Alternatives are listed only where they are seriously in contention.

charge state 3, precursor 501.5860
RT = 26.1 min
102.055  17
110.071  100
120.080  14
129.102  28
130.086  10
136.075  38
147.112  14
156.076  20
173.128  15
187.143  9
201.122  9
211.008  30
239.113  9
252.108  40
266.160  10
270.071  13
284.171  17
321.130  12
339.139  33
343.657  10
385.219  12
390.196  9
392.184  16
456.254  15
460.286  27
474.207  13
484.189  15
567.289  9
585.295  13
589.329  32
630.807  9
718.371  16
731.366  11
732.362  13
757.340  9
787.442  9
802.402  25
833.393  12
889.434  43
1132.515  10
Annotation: 102.06 E immonium, 460.29 y4, 589.33 y5, 630.81 y11 2+, 718.37 y6, 833.39 y7, 1132.52 y10
Proposed peptide: NKKPSDDEESRVV (prob. 0.90)
Modified residues: none
Backbone bonds with an ion: 6 of 12
From protein: Glycerol-3-phosphate acyltransferase (plsY, Q9KUJ7)
Taxon: Vibrio cholerae

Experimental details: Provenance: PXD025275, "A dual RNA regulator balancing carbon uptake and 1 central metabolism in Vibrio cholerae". The sample originates from Vibrio cholerae O1 biovar El Tor str. N16961. Sample conditions: material: cell lysate immunoprecipitate; genotype: wild type with SPA-tagged vcdP over-expression plasmid; treatment: anti-FLAG pull-down; medium: LB; time: mid-log phase. Protein digestion was performed with trypsin. The mass spectrometer used was Q Exactive Plus, with HCD as the fragmentation method.